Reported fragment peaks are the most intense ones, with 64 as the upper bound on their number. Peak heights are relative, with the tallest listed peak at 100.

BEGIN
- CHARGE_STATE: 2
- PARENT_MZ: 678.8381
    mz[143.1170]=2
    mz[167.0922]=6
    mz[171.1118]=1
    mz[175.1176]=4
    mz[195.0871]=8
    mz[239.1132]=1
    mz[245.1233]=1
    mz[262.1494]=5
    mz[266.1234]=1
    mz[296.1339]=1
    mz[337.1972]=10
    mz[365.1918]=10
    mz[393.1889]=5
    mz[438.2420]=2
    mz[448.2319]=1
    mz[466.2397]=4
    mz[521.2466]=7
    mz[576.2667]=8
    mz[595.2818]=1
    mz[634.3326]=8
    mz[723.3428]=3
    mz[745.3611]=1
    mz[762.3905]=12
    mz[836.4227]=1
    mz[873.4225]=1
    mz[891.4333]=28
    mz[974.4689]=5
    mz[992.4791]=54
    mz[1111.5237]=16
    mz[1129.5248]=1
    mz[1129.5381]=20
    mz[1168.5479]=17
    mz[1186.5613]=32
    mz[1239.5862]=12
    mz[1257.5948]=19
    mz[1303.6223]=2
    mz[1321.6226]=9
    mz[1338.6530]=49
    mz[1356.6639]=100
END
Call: VAGHTEQLQMSR
Probability: 99%
Theoretical neutral mass: 1355.6616 Da
Intensity explained: 85%
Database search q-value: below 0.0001
Taxon: Homo sapiens
Precursor neutral mass: 1355.662 Da
Residues the ladder does not order: none
Assignments:
mz,ion
175.12,y1
262.15,y2
393.19,y3
521.25,y4
634.33,y5
762.39,y6
891.43,y7
992.48,y8
1129.54,y9
1186.56,y10
1257.59,y11
171.11,b2
365.19,b4
466.24,b5
595.28,b6
723.34,b7
836.42,b8
245.12,y2-NH3
745.36,y6-NH3
873.42,y7-H2O
974.47,y8-H2O
1111.52,y9-H2O
1168.55,y10-H2O
1239.59,y11-H2O
448.23,b5-H2O
143.12,a2
337.20,a4
438.24,a5
1356.66,precursor
167.09,int. GH-CO
195.09,int. GH
239.11,int. HT
266.12,int. AGH
296.13,int. GHT

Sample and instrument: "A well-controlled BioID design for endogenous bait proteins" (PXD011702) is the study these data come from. The sample derives from Homo sapiens. Recorded for this sample: strain: HCT116; material: cells; treatment: doxorubicin and biotin; dose: doxorubicin 1 µM; biotin 50 µM; time: 24 h; medium: McCoy's 5A with dialyzed FBS; extract: streptavidin enrichment of biotinylated proteins. Proteolysis was carried out with trypsin. The peptides were measured on Q Exactive. Fragment peaks have been charge-reduced to 1+ wherever their charge could be determined.